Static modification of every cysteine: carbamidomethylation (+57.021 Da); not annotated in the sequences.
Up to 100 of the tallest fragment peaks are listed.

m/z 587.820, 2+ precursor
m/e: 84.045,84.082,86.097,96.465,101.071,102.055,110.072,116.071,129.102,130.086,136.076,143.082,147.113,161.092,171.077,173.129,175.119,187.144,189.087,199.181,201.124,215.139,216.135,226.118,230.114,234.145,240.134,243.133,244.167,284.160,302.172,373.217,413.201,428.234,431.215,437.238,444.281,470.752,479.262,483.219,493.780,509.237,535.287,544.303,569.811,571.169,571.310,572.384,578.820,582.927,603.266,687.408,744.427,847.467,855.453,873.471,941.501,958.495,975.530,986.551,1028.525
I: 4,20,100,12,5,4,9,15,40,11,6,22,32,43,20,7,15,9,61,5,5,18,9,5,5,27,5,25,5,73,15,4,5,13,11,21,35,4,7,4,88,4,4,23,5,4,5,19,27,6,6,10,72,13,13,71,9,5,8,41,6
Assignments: 84.05: imm. E-18, 84.08: imm. K-17, 86.10: imm. L/I, 102.06: imm. E, 129.10: y1-18, 130.09: y1-17, 147.11: y1, 161.09: a2, 171.08: b2-18, 173.13: internal-LS-28, 187.14: internal-TL-28, 189.09: b2, 201.12: internal-LS, 215.14: internal-TL, 216.14: y2-18, 234.15: y2, 243.13: internal-LE, 284.16: b3-18, 302.17: b3, 413.20: b4-18, 428.23: y8-18^2, 431.22: b4, 437.24: y8^2, 444.28: y4, 493.78: y9^2, 544.30: y10^2, 572.38: y5, 578.82: precursor-18^2, 603.27: b6, 687.41: y6, 744.43: y7, 855.45: y8-18, 873.47: y8, 941.50: b9, 986.55: y9, 1028.53: b10
Match: STLEGDKPLSK (confidence 0.99)
Molecular formula: C50H87N13O19 | Intensity explained: 85% | Bond coverage: 9 of 10 | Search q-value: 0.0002 | Protein match: Ribosomal RNA-processing protein 40 (WBGene00278534, A0A2A6C4Z9) | Protein's organism: Pristionchus pacificus | Measured neutral mass: 1173.625 Da | Stretches of unproven order: P8-L9

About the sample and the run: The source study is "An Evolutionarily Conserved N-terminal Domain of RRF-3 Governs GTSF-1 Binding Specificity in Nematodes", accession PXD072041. Species in the dataset: Caenorhabditis briggsae and Pristionchus pacificus. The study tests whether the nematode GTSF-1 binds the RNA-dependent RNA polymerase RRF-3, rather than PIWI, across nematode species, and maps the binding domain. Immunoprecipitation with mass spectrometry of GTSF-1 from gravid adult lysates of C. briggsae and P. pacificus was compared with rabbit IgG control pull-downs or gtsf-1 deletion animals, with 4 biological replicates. Sample details: material: whole animals (gravid adults); genotype: wild type; treatment: IgG control (rabbit IgG); time: adult; extract: immunoprecipitation. Digest: trypsin. The mass spectrometer used was Q Exactive Plus, with HCD as the fragmentation method.